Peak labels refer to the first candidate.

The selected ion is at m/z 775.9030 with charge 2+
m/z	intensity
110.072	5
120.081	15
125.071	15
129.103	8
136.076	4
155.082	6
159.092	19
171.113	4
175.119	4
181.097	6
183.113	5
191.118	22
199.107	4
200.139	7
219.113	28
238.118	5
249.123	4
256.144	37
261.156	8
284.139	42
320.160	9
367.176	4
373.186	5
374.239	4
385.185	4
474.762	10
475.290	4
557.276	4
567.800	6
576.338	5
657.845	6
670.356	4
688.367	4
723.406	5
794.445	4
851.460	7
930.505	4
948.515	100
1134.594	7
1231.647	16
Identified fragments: 261.156 y3; 374.239 y4; 475.290 y5; 576.338 y6; 723.406 y7; 794.445 y8; 851.460 y9; 948.515 y10; 474.762 y10^2; 1134.594 y11; 567.800 y11^2; 1231.647 y12; 219.113 b2; 320.160 b3; 129.103 y1-H2O; 930.505 y10-H2O; 657.845 y13-H2O^2; 191.118 a2; 155.082 int PG; 171.113 int LG; 181.097 int TP-H2O; 199.107 int TP; 249.123 int FT; 256.144 int PW-CO; 284.139 int PW; 367.176 int TPW-H2O; 373.186 int PGAF; 385.185 int TPW; 120.081 imm. F; 159.092 imm. W
Candidate sequences:
* AFTPWPGAFTTLGGK | confident
Molecular formula: C75H107N17O19 | Error: -0.9 ppm | Matched intensity: 88% | Cleavages seen: 11 of 14 | Species: Myxococcus xanthus | Observed mass: 1549.791 Da

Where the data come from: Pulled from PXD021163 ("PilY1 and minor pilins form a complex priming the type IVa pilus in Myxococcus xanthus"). The sample comes from Myxococcus xanthus DK 1622. Experimental condition: strain: DK1622 derivative. Protease used: trypsin. Instrument for these spectra: Q Exactive.